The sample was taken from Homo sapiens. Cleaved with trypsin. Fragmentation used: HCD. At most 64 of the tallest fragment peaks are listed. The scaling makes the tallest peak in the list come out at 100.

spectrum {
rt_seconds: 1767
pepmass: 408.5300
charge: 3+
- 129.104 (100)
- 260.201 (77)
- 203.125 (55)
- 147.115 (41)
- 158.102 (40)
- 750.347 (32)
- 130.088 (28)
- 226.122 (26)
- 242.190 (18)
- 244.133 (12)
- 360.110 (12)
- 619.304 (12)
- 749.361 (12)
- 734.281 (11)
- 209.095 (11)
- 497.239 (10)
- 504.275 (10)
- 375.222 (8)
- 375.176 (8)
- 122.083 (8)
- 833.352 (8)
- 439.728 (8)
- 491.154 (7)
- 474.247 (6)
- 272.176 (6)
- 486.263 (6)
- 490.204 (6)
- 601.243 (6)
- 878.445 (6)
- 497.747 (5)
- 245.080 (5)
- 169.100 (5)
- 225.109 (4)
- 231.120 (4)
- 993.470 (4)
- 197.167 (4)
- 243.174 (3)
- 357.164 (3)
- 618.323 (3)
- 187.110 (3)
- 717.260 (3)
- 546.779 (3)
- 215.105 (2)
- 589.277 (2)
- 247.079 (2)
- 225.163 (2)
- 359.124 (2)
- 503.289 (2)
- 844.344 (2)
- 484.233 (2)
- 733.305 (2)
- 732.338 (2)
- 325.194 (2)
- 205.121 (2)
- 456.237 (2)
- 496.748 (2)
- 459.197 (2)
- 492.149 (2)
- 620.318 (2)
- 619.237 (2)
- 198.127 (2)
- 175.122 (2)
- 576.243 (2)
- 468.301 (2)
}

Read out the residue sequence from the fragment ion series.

Neutral precursor mass: 1222.568 Da, from m/z 408.5300 at charge 3+.

y fragments, read from the C-terminus, starting with one water and one proton (19.018):
y1 147.115: +128.097 = K
y2 260.201: +113.086 = L/I
y4 504.275: +244.074 = tentatively D + E, or M(+15.99) + P, order unknown
y5 619.304: +115.029 = D
y6 750.347: +131.043 = M
y7 878.445: +128.098 = K
y8 993.470: +115.025 = D
From: last y ion; to: whole peptide (MH+); difference: 230.11 = tentatively E + T, or M + V, order unknown

Reading the b ions from the N-terminus, with a proton (1.007) as the start:
b2 231.120: +230.113 = tentatively M + V, order unknown
b4 474.247: +243.127 = tentatively D + K, or R + S, order unknown

These steps get as far as [230.113 Da]DKMD[244.074 Da]LK, leaving the gaps open. Leu and Ile weigh the same, so both are written L.

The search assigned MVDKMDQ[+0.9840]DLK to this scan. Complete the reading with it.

230.113 Da is MV, whose residues add up to 230.109.
244.074 Da is Q[+0.9840]D, whose residues add up to 244.070.
Peptide mass: 1222.557 Da (calculated).

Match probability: 99%
Fragment annotation:
| m/z | ion |
|---|---|
| 129.104 | y(1)-H2O |
| 260.201 | y(2) |
| 203.125 | a(2) |
| 147.115 | y(1) |
| 750.347 | y(6) |
| 130.088 | y(1)-NH3 |
| 242.190 | y(2)-H2O |
| 244.133 | internal DK |
| 360.110 | internal DQ[+0.9840]D |
| 619.304 | y(5) |
| 497.239 | y(8) 2+ |
| 504.275 | y(4) |
| 375.176 | internal DKM |
| 439.728 | y(7) 2+ |
| 491.154 | internal MDQ[+0.9840]D |
| 474.247 | b(4) |
| 486.263 | y(4)-H2O |
| 490.204 | internal DKMD |
| 878.445 | y(7) |
| 245.080 | internal DQ[+0.9840] |
| 231.120 | b(2) |
| 993.470 | y(8) |
| 243.174 | y(2)-NH3 |
| 187.110 | internal VD-CO |
| 546.779 | y(9) 2+ |
| 215.105 | internal VD |
| 247.079 | internal MD |
| 732.338 | y(6)-H2O |
| 456.237 | b(4)-H2O |